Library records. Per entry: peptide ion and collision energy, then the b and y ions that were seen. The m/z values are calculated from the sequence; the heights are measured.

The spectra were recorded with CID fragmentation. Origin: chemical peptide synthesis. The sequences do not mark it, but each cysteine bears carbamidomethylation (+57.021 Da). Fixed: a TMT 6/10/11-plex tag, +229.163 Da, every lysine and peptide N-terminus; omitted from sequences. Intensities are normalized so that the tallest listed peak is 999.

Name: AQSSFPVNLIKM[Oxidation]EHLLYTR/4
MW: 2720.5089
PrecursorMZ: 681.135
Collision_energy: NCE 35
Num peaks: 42
301.21 20 b1
311.17 40 y7(3+)
360.18 20 y8(3+)
401.73 30 y6(2+)
429.27 30 b2
439.23 30 y3
479.27 20 y9(3+)
516.30 30 b3
516.96 20 y10(3+)
539.77 20 y8(2+)
552.31 70 y4
554.66 40 y11(3+)
592.67 100 y12(3+)
603.33 210 b4
625.70 30 y13(3+)
658.05 370 y14(3+)
665.40 999 y5
686.38 110 b14(3+)
707.07 20 y15(3+)
718.40 120 y9(2+)
724.07 70 b15(3+)
750.40 420 b5
761.77 50 b16(3+)
774.94 170 y10(2+)
802.46 80 y6
807.78 30 y18(3+)
816.12 20 b17(3+)
822.50 50 b11(2+)
831.48 90 y11(2+)
847.45 20 b6
849.81 30 b18(3+)
888.51 280 y12(2+)
896.02 20 b12(2+)
931.50 20 y7
938.04 90 y13(2+)
946.52 60 b7
960.54 100 b13(2+)
986.57 240 y14(2+)
1060.10 20 y15(2+)
1060.56 30 b8
1078.54 20 y8
1173.65 10 b9

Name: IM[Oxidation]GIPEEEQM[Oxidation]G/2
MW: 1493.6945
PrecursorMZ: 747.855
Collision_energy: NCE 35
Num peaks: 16
223.07 21 y2
343.25 11 b1
351.13 32 y3
480.18 21 y4
490.29 21 b2
547.31 11 b3
609.22 43 y5
660.40 999 b4
738.26 75 y6
835.31 837 y7
886.49 75 b6
1005.42 11 y9
1015.53 97 b7
1144.58 97 b8
1152.45 21 y10
1272.63 107 b9

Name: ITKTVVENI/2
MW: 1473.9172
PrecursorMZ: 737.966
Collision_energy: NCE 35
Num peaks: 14
343.25 40 b1
444.30 10 b2
451.81 90 b4(2+)
501.34 270 b5(2+)
550.88 320 b6(2+)
615.40 529 b7(2+)
672.42 999 b8(2+)
801.56 20 b3
902.61 20 b4
1001.68 50 b5
1031.63 20 y7
1100.74 50 b6
1132.68 70 y8
1229.79 20 b7

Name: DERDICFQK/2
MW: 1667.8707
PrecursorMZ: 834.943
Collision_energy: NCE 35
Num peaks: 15
345.20 30 b1
376.28 40 y1
504.33 20 y2
598.33 100 y7(2+)
630.34 20 b3
647.31 20 b8(2+)
651.40 30 y3
662.85 999 y8(2+)
745.37 70 b4
811.43 40 y4
858.45 10 b5
924.52 110 y5
1039.54 40 y6
1293.61 20 b8
1324.69 30 y8

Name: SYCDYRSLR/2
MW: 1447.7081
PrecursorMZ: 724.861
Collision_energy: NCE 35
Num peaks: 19
266.17 30 y4(2+)
317.20 20 b1
375.24 30 y3
480.27 40 b2
531.34 20 y4
537.75 30 b6(2+)
566.76 20 y8(2+)
581.26 20 b7(2+)
637.81 200 b8(2+)
640.30 50 b3
694.40 999 y5
755.32 769 b4
809.43 30 y6
918.39 10 b5
969.46 20 y7
1074.49 50 b6
1132.52 10 y8
1161.52 10 b7
1274.60 100 b8

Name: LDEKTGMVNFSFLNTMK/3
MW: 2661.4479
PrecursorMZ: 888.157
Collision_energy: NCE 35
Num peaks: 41
343.25 90 b1
376.28 70 y1
458.28 30 b2
472.79 170 b4(2+)
491.78 10 y6(2+)
507.32 20 y2
523.32 20 b5(2+)
551.83 20 b6(2+)
587.32 999 b3
608.36 30 y3
608.83 10 y8(2+)
617.35 60 b7(2+)
665.85 10 y9(2+)
666.88 50 b8(2+)
715.39 20 y10(2+)
722.41 70 y4
723.90 110 b9(2+)
780.91 20 y11(2+)
797.44 250 b10(2+)
809.42 40 y12(2+)
835.49 120 y5
840.96 120 b11(2+)
859.94 360 y13(2+)
914.49 30 b12(2+)
944.58 10 b4
971.03 70 b13(2+)
982.56 20 y6
1028.05 30 b14(2+)
1038.57 10 y14(2+)
1045.63 40 b5
1069.59 50 y7
1078.58 20 b15(2+)
1102.65 10 b6
1103.09 40 y15(2+)
1144.10 20 b16(2+)
1160.61 20 y16(2+)
1216.66 20 y8
1330.70 20 y9
1332.76 20 b8
1446.80 20 b9
1617.83 40 y12

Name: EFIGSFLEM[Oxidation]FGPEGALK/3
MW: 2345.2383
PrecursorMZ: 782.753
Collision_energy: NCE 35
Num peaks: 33
359.21 79 b1
373.73 13 y5(2+)
376.28 960 y1
422.26 605 y6(2+)
450.77 342 y7(2+)
489.36 999 y2
506.28 66 b2
524.31 302 y8(2+)
560.40 289 y3
597.82 171 y9(2+)
617.42 605 y4
619.37 250 b3
662.34 145 y10(2+)
676.39 66 b4
718.89 145 y11(2+)
746.46 197 y5
763.42 316 b5
792.42 13 y12(2+)
835.94 26 y13(2+)
843.51 605 y6
864.45 39 y14(2+)
900.54 500 y7
910.49 184 b6
920.99 105 y15(2+)
994.52 39 y16(2+)
1023.57 184 b7
1047.60 131 y8
1152.61 171 b8
1194.64 26 y9
1299.65 171 b9
1323.68 79 y10
1446.72 197 b10
1503.74 329 b11

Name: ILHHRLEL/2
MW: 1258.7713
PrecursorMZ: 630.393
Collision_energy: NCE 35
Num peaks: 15
343.25 390 b1
365.73 50 b4(2+)
374.23 30 y3
402.73 20 y6(2+)
443.78 480 b5(2+)
456.34 400 b2
459.27 40 y7(2+)
500.32 270 b6(2+)
530.33 170 y4
564.85 999 b7(2+)
593.40 420 b3
667.39 320 y5
730.46 170 b4
804.45 500 y6
917.53 609 y7

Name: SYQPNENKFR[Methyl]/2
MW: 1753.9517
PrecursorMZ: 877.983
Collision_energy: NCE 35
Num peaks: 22
317.20 110 b1
336.20 30 y2
480.27 210 b2
574.32 150 y7(2+)
608.32 689 b3
638.35 30 y8(2+)
693.46 50 y3
705.38 20 b4
710.39 140 b8(2+)
719.89 100 y9(2+)
783.92 160 b9(2+)
807.50 310 y4
819.42 80 b5
936.55 50 y5
948.46 220 b6
1050.59 40 y6
1062.51 70 b7
1147.64 999 y7
1275.70 110 y8
1419.76 20 b8
1438.76 120 y9
1566.83 100 b9

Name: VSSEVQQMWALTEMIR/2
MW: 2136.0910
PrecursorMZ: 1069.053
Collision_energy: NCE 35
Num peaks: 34
329.24 164 b1
416.27 197 b2
419.24 131 y3
503.30 197 b3
548.29 131 y4
632.35 999 b4
639.82 33 y10(2+)
649.33 344 y5
703.85 213 y11(2+)
731.41 606 b5
753.38 16 y12(2+)
762.42 328 y6
817.91 82 y13(2+)
833.45 606 y7
859.47 770 b6
861.42 16 y14(2+)
904.94 115 y15(2+)
987.53 770 b7
1019.53 852 y8
1118.57 737 b8
1150.57 557 y9
1278.63 573 y10
1304.65 295 b9
1375.69 360 b10
1406.69 753 y11
1488.77 262 b11
1505.76 590 y12
1589.82 65 b12
1634.80 147 y13
1718.86 98 b13
1721.83 311 y14
1808.87 655 y15
1849.90 98 b14
1962.99 213 b15

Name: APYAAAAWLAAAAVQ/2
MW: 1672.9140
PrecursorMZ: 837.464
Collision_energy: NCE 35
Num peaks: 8
774.43 333 b6
845.47 666 b7
1031.55 999 b8
1144.64 666 b9
1215.67 333 b10
1286.71 666 b11
1357.75 666 b12
1428.78 666 b13